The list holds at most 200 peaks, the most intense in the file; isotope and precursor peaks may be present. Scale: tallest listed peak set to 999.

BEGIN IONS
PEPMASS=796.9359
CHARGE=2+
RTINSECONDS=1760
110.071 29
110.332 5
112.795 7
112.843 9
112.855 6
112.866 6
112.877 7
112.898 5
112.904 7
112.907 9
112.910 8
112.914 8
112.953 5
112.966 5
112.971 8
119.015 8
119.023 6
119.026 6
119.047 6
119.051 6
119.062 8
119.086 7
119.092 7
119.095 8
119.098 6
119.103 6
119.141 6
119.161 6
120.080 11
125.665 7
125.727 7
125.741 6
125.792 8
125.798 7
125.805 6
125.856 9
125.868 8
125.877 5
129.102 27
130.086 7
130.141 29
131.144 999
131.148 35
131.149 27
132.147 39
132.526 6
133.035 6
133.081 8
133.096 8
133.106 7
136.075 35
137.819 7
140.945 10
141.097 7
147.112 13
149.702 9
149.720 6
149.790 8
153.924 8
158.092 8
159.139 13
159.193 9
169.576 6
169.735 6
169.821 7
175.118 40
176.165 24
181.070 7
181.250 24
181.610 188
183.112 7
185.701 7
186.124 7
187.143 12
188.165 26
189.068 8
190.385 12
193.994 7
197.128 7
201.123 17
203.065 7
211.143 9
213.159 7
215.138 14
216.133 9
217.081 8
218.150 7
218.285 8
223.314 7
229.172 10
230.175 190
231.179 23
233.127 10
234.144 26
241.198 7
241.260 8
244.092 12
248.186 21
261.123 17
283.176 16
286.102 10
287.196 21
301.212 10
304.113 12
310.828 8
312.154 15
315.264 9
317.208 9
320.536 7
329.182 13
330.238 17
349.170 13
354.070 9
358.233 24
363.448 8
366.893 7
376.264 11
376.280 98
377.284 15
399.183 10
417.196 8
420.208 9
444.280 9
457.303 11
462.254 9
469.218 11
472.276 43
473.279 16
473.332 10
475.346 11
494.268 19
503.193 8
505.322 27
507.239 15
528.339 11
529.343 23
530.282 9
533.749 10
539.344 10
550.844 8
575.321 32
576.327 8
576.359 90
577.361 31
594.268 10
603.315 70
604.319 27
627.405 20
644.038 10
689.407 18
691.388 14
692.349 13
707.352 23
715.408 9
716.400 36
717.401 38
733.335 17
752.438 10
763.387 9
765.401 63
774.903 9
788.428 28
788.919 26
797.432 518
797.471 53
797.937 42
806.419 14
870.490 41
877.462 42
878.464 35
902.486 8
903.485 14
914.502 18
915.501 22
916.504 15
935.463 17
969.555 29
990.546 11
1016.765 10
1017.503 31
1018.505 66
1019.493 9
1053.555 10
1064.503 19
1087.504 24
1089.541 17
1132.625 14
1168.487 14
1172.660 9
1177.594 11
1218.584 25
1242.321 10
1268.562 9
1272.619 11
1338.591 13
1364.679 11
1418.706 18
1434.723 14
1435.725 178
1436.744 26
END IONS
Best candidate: [+229.1629]-GANMIWDAEK[+229.1629]
Probability: 0.99
Mods: a TMT 6/10/11-plex tag on the N-terminus and a TMT 6/10/11-plex tag on K10
Formula: C65[13C]8H115N15[15N]2O20S
Calculated monoisotopic mass: 1591.8434 Da
Precursor mass error: +8.7 ppm
Matched intensity: 37%
Source protein: Cysteine synthase A (cysK, P0ABK6)
Position in protein: 46-55
Protein's organism: Escherichia coli
Precursor neutral mass: 1591.857 Da
Specificity: one end was not made by the enzyme
Order not fixed by the main ion series: none
Identified fragments: tag reporter = 131.144, y1 = 376.280, y3 = 576.359, b4 = 603.315, b3 = 472.276, y5 = 877.462, tag reporter isotope = 132.147, b5 = 716.400, y5 isotope = 878.464, tag reporter = 131.148, a4 = 575.321, y3 isotope = 577.361, b7 = 1017.503, tag reporter = 130.141, p-NH3^2 = 788.428, tag reporter = 131.149, b4 isotope = 604.319, y2 = 505.322, y8-NH3 = 1218.584, b2 = 358.233, b1 = 287.196, a2 = 330.238, b3 isotope = 473.279, y1 isotope = 377.284, y4 = 691.388, y6 = 990.546, a3 = 444.280, b6 = 902.486, a4 isotope = 576.327

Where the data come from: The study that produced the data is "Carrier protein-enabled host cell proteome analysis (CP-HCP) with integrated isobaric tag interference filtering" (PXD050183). The material is from Escherichia coli. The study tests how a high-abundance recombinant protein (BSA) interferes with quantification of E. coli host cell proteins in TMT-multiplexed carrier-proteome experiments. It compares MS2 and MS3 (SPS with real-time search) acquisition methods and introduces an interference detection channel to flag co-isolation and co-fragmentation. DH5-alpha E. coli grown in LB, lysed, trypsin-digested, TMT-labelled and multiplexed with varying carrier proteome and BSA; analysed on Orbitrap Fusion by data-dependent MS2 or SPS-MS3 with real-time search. Sample conditions: strain: DH5-alpha; material: cell lysate digest; medium: LB broth. Enzymatic digestion was performed using trypsin. Fragmentation: HCD; instrument: Orbitrap Fusion.